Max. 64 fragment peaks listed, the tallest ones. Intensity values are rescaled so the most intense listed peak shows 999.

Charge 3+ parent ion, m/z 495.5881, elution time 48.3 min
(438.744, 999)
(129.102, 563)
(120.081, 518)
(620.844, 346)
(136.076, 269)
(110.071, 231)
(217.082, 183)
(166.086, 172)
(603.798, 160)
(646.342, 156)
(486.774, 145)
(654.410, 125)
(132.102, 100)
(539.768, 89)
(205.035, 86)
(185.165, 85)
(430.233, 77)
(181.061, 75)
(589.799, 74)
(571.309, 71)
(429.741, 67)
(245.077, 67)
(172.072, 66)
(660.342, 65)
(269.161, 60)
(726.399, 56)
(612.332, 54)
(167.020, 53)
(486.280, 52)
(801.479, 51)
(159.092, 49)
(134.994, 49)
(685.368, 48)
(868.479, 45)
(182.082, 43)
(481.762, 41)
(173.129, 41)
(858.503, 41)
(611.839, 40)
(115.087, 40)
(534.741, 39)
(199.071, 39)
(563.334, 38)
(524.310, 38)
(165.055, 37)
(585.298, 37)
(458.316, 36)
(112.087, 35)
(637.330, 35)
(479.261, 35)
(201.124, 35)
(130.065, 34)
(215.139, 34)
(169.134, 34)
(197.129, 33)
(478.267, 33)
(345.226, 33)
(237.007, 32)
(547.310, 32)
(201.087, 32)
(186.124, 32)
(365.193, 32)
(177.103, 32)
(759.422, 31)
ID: DEVRTGTYRQLF
Estimated confidence: 99%
Monoisotopic mass: 1483.7419 Da; Mass error: +0.4 ppm; Explained intensity: 35%; Bonds covered: 8 of 11; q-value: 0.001
Fragment assignments: imm(R-NH3) at 112.087 | imm(F) at 120.081 | imm(Y) at 136.076 | y1+ at 166.086 | a2+ at 217.082 | b2+ at 245.077 | b9++ at 539.768 | y4+ at 563.334 | y9++ at 571.309 | b10++ at 603.798 | y10-H2O++ at 611.839 | y10-NH3++ at 612.332 | y10++ at 620.844 | b11++ at 660.342 | y11++ at 685.368 | y5+ at 726.399

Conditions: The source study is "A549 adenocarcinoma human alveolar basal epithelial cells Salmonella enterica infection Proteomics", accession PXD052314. Species listed for the study: Escherichia coli and Homo sapiens. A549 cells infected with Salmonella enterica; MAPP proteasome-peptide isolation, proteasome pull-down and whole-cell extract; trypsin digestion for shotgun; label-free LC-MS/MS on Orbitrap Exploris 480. Sample conditions: strain: A549; material: cells. Digestion enzyme: none used. Spectra from Orbitrap Exploris 480, fragmentation method HCD.